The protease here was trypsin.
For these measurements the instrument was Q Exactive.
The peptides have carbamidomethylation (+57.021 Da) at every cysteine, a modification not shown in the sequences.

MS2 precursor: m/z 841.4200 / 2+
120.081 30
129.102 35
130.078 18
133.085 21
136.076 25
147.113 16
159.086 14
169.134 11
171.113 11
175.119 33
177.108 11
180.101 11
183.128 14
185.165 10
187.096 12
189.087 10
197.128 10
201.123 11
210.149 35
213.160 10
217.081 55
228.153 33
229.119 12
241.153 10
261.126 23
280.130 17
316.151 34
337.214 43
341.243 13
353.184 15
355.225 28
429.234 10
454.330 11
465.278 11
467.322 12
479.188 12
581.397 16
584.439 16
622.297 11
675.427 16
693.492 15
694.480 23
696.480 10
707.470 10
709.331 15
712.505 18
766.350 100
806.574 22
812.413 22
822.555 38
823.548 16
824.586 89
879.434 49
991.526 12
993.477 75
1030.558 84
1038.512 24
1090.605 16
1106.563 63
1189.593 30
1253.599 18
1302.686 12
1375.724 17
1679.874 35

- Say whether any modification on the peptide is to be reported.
  Yes. Modification list: oxidation on M5.

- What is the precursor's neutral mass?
  Mass (neutral) 1680.825 Da, computed as (m/z − 1.00728) × 2.

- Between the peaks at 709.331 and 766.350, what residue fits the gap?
  The residue matching the gap of 57.019 is glycine (G), residue mass 57.021.

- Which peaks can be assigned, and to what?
  175.119 [y1 +R] | 622.297 [y6] | 709.331 [y7 +S] | 766.350 [y8 +G] | 879.434 [y9 +I] | 993.477 [y10 +N] | 1106.563 [y11 +L] | 1253.599 [y12 +M[+15.9949]] | 217.081 [b2 +SE] | 316.151 [b3 +V] | 429.234 [b4 +L] | 1189.593 [y12-CH4SO] | 1302.686 [y13-CH4SO] | 189.087 [a2]

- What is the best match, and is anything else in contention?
  SEVLM[+15.9949]LNIGSMSTGAR, probability 99%

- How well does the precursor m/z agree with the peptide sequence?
  The computed m/z is 841.4160; the error is therefore +4.7 ppm.

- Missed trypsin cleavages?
  Count: 0.

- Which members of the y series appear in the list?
  y1, y6, y7, y8, y9, y10, y11 and y12.

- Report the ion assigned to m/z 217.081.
  mz=217.081; ion=b2; description=the first 2 residues (SE), charge 1+